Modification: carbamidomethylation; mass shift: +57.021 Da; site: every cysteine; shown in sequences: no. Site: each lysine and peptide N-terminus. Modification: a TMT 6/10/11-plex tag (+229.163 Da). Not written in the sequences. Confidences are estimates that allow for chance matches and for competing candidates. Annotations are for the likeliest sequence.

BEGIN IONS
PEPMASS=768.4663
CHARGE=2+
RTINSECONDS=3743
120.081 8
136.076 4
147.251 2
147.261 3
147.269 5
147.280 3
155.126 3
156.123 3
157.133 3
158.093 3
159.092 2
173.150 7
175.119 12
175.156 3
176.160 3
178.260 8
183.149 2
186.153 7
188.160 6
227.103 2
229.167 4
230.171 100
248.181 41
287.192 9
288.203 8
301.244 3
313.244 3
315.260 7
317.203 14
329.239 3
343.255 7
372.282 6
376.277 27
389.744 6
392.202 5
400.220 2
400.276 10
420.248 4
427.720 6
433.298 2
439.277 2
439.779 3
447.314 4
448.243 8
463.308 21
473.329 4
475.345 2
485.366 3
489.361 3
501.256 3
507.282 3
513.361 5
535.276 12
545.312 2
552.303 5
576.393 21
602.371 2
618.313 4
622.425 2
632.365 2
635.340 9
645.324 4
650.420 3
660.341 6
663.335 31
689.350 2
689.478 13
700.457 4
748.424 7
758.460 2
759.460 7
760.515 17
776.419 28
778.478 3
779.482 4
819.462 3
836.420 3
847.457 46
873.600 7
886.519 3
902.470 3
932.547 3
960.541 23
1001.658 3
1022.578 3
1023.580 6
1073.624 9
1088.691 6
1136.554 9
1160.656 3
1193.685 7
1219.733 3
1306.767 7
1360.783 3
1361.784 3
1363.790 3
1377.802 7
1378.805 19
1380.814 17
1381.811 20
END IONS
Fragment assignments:
  230.17 intact tag
  847.46 b6
  663.34 b4
  776.42 b5
  376.28 y1
  960.54 b7
  576.39 y3
  463.31 y2
  760.52 y5
  317.20 b1
  689.48 y4
  535.28 b3
  1073.62 b8
  635.34 a4
  448.24 b2
  873.60 y6
  748.42 a5
  759.46 precursor-H2O^2
  1088.69 y8
  420.25 a2
  645.32 b4-H2O
  819.46 a6
  507.28 a3
  1219.73 y9
  1001.66 y7
  932.55 a7
  1160.66 b9
  400.22 SQLA internal
Proposed peptide: SMSQLAILSK
P(correct): 99%
Mass error: +1.4 ppm; Bond coverage: 9 of 9; Observed mass: 1534.918 Da

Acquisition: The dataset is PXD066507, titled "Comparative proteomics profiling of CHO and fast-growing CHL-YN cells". The sample was prepared from Cricetulus griseus. Recorded for this sample: tmt channels: CHO-K1-IgG cells, CHL-YN-IgG cells, lung tissue (triplicates); fraction: 24. Enzymatic digestion was performed using trypsin. Note that the data were acquired on Orbitrap Fusion Lumos with HCD fragmentation.